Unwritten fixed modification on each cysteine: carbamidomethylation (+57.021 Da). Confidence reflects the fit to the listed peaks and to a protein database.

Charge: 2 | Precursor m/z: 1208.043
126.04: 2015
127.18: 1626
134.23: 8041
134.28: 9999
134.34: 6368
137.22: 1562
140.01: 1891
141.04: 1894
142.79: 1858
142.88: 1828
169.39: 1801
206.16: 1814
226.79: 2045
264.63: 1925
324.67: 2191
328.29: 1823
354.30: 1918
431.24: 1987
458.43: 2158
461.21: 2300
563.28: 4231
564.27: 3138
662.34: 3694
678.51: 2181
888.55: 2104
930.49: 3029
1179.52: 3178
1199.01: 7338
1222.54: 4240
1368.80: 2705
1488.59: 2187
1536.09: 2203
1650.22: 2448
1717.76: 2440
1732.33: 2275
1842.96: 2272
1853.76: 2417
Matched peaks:
563.28	y5
662.34	y6 +V
1222.54	y12
1717.76	y16
Suggested sequence: AEAAHFATQEHGASSEEVSQNSK
ID confidence: weak, 60%

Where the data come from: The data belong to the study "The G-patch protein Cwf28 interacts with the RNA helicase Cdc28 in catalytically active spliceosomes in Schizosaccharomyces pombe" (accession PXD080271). Sample from Schizosaccharomyces pombe. Sample conditions: strain: h- cwf28-TAP::KanMX4; genotype: Cwf28 C-terminally TAP-tagged; material: tandem affinity purification eluate from cells; treatment: bait: Cwf28-TAP; medium: YE + 5S, 32 °C; extract: tandem affinity purification, tryptic digest. For digestion, trypsin was used. Fragment spectra were generated by HCD and measured on LTQ Orbitrap Elite.